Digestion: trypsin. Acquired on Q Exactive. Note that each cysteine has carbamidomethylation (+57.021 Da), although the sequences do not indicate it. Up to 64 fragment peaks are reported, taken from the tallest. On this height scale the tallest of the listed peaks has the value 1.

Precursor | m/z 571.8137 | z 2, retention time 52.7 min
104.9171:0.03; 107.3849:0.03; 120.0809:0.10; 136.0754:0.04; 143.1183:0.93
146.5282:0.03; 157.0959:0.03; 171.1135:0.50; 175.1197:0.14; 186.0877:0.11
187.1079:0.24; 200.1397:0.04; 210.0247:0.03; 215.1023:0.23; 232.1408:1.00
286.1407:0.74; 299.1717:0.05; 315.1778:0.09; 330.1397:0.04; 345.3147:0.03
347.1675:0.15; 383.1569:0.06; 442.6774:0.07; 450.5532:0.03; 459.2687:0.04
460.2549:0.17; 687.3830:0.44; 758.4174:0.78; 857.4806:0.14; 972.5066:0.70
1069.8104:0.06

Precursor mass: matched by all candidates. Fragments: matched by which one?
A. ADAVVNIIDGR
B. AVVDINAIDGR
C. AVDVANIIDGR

C. Ion matches (b and y): 5 for A, 7 for B and 10 for C.

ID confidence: 0.99
Peak assignments: 175.1197 (y(1)), 232.1408 (y(2)), 347.1675 (y(3)), 460.2549 (y(4)), 687.3830 (y(6)), 758.4174 (y(7)), 857.4806 (y(8)), 972.5066 (y(9)), 171.1135 (b(2)), 286.1407 (b(3)), 330.1397 (y(3)-NH3), 143.1183 (a(2)), 186.0877 (int AN), 187.1079 (int VD-CO), 215.1023 (int VD), 299.1717 (int ANI)